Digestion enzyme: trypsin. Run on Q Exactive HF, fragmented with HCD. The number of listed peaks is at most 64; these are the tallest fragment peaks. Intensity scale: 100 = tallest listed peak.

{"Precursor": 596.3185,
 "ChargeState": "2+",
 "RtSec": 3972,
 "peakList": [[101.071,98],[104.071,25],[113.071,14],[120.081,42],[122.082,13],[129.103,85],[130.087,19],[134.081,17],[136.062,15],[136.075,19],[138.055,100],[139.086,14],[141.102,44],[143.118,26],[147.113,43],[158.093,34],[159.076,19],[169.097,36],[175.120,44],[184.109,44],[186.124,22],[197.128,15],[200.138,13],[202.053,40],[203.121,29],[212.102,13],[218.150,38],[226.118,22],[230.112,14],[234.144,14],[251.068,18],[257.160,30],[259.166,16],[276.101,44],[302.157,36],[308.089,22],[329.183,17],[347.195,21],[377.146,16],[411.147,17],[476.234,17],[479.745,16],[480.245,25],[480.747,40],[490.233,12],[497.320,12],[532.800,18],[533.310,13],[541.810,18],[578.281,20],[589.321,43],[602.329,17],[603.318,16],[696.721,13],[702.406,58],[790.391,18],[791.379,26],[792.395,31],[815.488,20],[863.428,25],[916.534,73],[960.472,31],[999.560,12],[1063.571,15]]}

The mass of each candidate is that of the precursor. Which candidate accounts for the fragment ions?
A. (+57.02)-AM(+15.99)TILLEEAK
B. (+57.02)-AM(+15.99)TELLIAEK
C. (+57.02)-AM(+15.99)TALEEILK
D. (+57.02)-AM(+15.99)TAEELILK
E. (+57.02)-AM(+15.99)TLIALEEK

(A)

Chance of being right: 0.85
Marked peaks: a1 (101.071), y1-18 (129.103), y1-17 (130.087), y1 (147.113), y2-18 (200.138), b2-64 (212.102), y2 (218.150), b2 (276.101), y3-18 (329.183), y3 (347.195), b3 (377.146), y4 (476.234), b4 (490.233), y5 (589.321), b5 (603.318), y6 (702.406), y7 (815.488), y8 (916.534), y9 (1063.571)